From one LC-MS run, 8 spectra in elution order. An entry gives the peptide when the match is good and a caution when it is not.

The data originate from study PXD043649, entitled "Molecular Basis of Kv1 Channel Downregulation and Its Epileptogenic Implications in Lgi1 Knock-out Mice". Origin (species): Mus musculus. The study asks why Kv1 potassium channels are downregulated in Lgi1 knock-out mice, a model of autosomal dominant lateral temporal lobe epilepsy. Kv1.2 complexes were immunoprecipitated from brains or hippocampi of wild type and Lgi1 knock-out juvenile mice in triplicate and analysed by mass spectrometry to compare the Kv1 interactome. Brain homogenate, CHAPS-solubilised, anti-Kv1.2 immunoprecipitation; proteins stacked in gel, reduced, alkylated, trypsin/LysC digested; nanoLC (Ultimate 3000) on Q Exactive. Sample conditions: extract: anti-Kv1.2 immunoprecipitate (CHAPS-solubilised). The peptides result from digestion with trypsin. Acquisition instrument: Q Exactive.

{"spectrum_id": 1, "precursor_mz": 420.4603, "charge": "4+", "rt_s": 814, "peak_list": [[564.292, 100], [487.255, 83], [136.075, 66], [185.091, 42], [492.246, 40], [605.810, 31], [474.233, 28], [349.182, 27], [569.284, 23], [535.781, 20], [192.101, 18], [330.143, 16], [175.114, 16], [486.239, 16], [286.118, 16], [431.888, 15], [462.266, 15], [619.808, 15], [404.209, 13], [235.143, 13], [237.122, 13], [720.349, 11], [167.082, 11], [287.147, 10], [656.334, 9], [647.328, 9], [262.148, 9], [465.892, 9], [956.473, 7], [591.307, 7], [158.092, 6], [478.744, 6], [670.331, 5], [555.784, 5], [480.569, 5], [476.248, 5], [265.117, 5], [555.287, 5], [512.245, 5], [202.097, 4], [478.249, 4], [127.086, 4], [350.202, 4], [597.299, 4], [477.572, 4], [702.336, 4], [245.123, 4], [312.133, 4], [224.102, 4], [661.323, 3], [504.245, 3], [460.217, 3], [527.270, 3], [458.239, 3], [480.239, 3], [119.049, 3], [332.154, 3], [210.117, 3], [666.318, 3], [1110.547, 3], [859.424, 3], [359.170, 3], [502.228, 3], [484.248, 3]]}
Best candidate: [+57.0215]-VYTMGPPREELSSR (confidence 75%)
Peak labels: 136.08 imm Y; 158.09 y1-NH3; 237.12 int(YT-CO); 245.12 y2-NH3; 262.15 y2; 265.12 int(YT); 332.15 y3-NH3; 349.18 y3; 462.27 y4; 478.25 y8-H2O(2+); 478.74 y8-NH3(2+); 480.24 b8(2+); 487.26 y8(2+); 512.25 int(PREE); 527.27 y9-NH3(2+); 535.78 y9(2+); 555.29 y10-H2O(2+); 555.78 y10-NH3(2+); 564.29 y10(2+); 591.31 y5; 702.34 y6-H2O; 720.35 y6; 859.42 y7-NH3; 956.47 y8-NH3; 1110.55 y10-NH3

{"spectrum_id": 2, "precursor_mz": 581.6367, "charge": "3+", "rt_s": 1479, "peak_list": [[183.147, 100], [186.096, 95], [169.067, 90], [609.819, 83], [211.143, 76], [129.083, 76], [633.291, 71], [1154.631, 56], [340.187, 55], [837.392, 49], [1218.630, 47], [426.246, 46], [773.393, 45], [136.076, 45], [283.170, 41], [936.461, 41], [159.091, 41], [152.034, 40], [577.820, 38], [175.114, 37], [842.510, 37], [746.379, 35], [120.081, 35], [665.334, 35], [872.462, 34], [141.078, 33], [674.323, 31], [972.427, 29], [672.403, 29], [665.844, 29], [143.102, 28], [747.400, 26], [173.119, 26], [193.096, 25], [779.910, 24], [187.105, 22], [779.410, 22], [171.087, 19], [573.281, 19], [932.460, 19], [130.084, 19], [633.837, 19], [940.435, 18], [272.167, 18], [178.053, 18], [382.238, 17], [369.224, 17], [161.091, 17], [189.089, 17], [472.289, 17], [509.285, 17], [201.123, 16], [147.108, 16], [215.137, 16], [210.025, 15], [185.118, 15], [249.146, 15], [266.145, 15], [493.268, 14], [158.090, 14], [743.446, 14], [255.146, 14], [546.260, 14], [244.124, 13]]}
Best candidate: GQPLEPK[+57.0215]VYTM[+15.9949]GPPR (confidence 70%)
Peak labels: 136.08 imm Y; 158.09 a2; 185.12 y3(2+); 255.15 a3; 340.19 int(PLE); 369.22 y3; 426.25 y4; 509.29 y5-CH4SO; 573.28 y5; 577.82 y10-CH4SO(2+); 609.82 y10(2+); 665.33 y11-H2O(2+); 674.32 y6; 773.39 y7-CH4SO; 779.41 y13(2+); 779.91 y13(2+)+i; 837.39 y7; 872.46 y8-CH4SO; 936.46 y8; 1154.63 y10-CH4SO; 1218.63 y10

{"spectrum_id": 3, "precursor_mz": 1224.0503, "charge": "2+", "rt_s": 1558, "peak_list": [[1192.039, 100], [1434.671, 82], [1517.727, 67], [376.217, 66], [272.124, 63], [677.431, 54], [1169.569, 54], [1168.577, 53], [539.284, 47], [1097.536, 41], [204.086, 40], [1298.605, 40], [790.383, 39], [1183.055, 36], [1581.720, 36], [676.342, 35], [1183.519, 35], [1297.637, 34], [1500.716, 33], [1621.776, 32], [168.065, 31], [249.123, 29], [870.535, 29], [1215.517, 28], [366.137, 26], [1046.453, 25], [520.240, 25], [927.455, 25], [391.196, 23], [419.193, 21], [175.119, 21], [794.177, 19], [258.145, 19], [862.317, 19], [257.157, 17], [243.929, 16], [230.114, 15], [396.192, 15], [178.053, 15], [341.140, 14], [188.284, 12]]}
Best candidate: GDVFTC[+57.0215]SVM[+15.9949]HEALH[+57.0215]NHYTQK (confidence 55%)
Peak labels: 230.11 int(TQ); 249.12 int(FT); 258.15 y2-NH3; 272.12 b3; 376.22 y3; 391.20 a4; 419.19 b4; 520.24 b5; 539.28 y4; 676.34 y5; 790.38 y6; 1097.54 y8; 1168.58 y9; 1192.04 prec-CH4SO(2+); 1215.52 prec-NH3(2+); 1297.64 y10; 1434.67 y11; 1517.73 y12-CH4SO; 1581.72 y12

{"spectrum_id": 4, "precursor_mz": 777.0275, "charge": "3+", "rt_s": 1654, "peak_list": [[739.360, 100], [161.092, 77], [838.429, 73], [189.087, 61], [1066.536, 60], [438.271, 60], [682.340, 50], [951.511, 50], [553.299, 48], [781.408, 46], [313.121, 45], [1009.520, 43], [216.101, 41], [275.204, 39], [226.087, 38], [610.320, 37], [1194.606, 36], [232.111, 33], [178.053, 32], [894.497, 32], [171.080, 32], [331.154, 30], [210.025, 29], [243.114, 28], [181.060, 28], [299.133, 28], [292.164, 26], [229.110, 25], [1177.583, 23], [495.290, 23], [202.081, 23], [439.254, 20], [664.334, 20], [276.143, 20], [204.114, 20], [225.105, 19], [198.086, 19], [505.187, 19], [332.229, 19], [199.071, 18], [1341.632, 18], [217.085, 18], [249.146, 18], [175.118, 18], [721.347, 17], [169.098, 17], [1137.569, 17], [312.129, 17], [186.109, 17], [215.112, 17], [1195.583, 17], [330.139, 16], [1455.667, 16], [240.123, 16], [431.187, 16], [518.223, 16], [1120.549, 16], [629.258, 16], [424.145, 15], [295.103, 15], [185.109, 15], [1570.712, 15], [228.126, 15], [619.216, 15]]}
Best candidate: TSQNSELNNM[+15.9949]QDLVED[+57.0215]YKK (confidence 25%); TSQNSELNNM[+15.9949]QDLVEDYK[+57.0215]K (confidence 20%); TSQNSELNNM[+15.9949]QDLVE[+57.0215]DYKK (confidence 20%)
These differ only in where the modification sits.
Peak labels under the best match: 161.09 a2; 189.09 b2; 202.08 int(NS); 275.20 y2; 292.16 int(YK); 299.13 b3-H2O; 312.13 int(SQN-H2O); 330.14 int(SQN); 431.19 b4; 438.27 y3; 518.22 b5; 610.32 y4; 629.26 b6-H2O; 721.35 y5-H2O; 739.36 y5; 838.43 y6; 951.51 y7; 1066.54 y8; 1177.58 y9-NH3; 1194.61 y9; 1341.63 y10; 1455.67 y11

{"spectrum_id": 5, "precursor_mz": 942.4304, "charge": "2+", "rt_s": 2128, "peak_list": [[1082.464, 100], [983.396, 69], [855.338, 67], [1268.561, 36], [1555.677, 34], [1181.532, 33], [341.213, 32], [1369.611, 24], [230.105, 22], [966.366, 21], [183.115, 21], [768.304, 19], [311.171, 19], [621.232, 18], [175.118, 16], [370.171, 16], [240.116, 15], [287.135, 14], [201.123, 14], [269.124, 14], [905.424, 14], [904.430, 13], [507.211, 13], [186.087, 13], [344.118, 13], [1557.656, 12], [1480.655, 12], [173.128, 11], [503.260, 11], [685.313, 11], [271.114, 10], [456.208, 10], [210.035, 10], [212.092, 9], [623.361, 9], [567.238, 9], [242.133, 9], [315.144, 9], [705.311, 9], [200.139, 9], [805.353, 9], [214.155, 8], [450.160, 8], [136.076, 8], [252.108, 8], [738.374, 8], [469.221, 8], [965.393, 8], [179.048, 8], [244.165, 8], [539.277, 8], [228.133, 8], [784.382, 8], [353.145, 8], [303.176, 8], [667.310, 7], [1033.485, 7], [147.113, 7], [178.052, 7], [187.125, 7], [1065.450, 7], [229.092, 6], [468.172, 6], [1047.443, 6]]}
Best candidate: VTQGT[+27.9949]TSVVQSFNRGDC[+57.0215] (confidence 75%); VTQGTT[+27.9949]SVVQSFNRGDC[+57.0215] (confidence 10%)
These differ only in where the modification sits.
Peak labels under the best match: 173.13 a2; 179.05 y1; 186.09 int(QG); 200.14 int(VQ-CO); 201.12 b2; 228.13 int(VQ); 269.12 int(TQG-H2O); 287.14 int(TQG); 311.17 b3-H2O; 685.31 y12(2+); 768.30 y6; 784.38 b8-H2O; 855.34 y7; 965.39 y8-H2O; 966.37 y8-NH3; 983.40 y8; 1082.46 y9; 1181.53 y10; 1268.56 y11; 1369.61 y12; 1480.66 y13-H2O; 1555.68 y14

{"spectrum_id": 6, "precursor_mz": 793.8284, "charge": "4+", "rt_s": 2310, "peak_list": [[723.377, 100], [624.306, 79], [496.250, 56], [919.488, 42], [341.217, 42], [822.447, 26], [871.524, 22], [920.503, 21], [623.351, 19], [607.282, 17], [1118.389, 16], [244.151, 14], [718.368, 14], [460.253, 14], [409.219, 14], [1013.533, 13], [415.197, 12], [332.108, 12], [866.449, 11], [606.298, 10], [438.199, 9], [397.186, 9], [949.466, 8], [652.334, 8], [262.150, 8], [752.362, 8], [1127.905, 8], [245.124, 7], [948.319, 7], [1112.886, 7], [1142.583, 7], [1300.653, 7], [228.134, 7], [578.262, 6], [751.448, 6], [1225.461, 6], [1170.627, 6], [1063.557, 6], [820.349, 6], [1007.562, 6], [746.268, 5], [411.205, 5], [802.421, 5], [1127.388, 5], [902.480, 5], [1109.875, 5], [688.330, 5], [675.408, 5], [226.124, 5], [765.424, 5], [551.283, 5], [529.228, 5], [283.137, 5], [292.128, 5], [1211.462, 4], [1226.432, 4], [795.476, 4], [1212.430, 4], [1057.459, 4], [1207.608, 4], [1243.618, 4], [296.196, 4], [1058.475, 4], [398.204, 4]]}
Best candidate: SDEYNSHDEYTC[+57.0215]QVAQGSGSPVVQSFSR and a calcium ion in place of two protons (+37.947 Da), position not fixed by the fragments (confidence 40%)
Peak labels: 228.13 int(QV); 245.12 y2-NH3; 262.15 y2; 296.20 int(PVV); 332.11 b3; 409.22 y3; 460.25 y8(2+); 496.25 y4; 606.30 y5-H2O; 607.28 y5-NH3; 624.31 y5; 723.38 y6; 822.45 y7; 902.48 y8-NH3; 919.49 y8; 1063.56 y10; 1118.39 b20-H2O(2+); 1127.39 b20(2+); 1207.61 y12; 1225.46 b22(2+)

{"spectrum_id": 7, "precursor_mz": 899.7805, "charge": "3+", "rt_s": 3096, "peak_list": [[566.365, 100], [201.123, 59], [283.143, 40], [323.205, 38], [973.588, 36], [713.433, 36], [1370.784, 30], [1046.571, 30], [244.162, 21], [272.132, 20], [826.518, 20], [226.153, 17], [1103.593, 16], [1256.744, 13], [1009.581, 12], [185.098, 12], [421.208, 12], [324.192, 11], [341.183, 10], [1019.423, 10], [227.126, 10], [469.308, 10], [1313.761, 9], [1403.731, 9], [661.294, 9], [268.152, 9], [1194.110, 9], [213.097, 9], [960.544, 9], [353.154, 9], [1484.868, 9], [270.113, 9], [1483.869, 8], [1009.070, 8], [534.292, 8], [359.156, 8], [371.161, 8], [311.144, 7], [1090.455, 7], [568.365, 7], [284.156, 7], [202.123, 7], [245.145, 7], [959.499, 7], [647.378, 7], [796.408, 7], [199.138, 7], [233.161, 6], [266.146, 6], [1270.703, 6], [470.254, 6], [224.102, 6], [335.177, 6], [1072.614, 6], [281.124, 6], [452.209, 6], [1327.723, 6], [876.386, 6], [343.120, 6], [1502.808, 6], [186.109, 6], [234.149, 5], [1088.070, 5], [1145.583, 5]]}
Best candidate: YFPDGTVTWQVDGKPLTTGIE[+57.0215]TSK (confidence 20%); YFPDGTVTWQVDGK[+57.0215]PLTTGIETSK (confidence 10%); YFPDGTVTWQVD[+57.0215]GKPLTTGIETSK (confidence 5%)
These differ only in where the modification sits.
Peak labels under the best match: 234.15 y2; 283.14 a2; 311.14 b2; 796.41 y22(3+); 959.50 y17(2+); 1088.07 y20(2+); 1103.59 y10; 1145.58 y21(2+); 1194.11 y22(2+); 1270.70 y12-H2O; 1403.73 y13; 1502.81 y14

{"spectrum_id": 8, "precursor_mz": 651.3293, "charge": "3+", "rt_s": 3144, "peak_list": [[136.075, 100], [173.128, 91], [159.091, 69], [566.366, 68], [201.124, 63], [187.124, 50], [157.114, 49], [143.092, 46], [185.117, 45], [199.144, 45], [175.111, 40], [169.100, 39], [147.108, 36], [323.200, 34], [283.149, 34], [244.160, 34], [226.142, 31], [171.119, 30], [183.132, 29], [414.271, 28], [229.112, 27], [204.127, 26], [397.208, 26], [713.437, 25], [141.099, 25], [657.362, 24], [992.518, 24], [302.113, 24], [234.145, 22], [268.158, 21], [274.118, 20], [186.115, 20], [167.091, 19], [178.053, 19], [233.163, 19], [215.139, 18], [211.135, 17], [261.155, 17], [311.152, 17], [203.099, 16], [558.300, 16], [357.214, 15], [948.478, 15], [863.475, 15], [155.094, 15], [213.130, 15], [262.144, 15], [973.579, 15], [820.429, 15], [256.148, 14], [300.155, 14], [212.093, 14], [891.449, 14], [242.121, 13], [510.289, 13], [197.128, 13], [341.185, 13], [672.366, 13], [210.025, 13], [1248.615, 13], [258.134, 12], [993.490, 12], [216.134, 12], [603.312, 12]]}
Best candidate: AAIDWFDGKEFSGNPIK[+57.0215] (confidence 30%)
Peak labels: 159.09 imm W; 256.15 y4-NH3(2+); 414.27 y3; 558.30 y10-H2O(2+); 672.37 y6; 948.48 y8; 1248.62 y11